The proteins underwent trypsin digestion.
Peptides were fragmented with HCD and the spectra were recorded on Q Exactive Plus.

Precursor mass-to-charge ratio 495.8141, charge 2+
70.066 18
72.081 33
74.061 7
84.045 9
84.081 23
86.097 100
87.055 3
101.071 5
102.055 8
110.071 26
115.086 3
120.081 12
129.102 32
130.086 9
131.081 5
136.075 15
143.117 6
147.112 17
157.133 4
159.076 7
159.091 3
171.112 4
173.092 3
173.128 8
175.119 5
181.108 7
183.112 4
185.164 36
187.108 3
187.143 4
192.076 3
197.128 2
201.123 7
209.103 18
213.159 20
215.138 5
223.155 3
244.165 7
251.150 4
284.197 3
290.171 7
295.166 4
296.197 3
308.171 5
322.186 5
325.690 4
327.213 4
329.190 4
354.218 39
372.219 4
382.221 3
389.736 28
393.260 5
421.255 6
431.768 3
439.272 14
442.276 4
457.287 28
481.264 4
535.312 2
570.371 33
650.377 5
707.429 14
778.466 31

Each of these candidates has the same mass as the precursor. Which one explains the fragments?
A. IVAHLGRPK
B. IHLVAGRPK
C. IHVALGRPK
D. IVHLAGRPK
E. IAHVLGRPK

IVAHLGRPK (A). Totals of matched b and y ions: 12 for A, 5 for B, 7 for C, 7 for D and 7 for E.

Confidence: high, 99%
Interpreted peaks: immonium P = 70.066, immonium V = 72.081, immonium K-NH3 = 84.081, immonium L/I = 86.097, immonium H = 110.071, y1-H2O = 129.102, y1-NH3 = 130.086, int(VA-CO) = 143.117, y1 = 147.112, int(VA) = 171.112, int(AH-CO) = 181.108, a2 = 185.164, int(AH) = 209.103, b2 = 213.159, int(HL-CO) = 223.155, y2 = 244.165, int(HL) = 251.150, b3 = 284.197, int(VAH) = 308.171, int(AHL) = 322.186, int(LGR) = 327.213, y6²⁺ = 354.218, y7²⁺ = 389.736, a4 = 393.260, b4 = 421.255, y8²⁺ = 439.272, y4 = 457.287, y5 = 570.371, y6 = 707.429, y7 = 778.466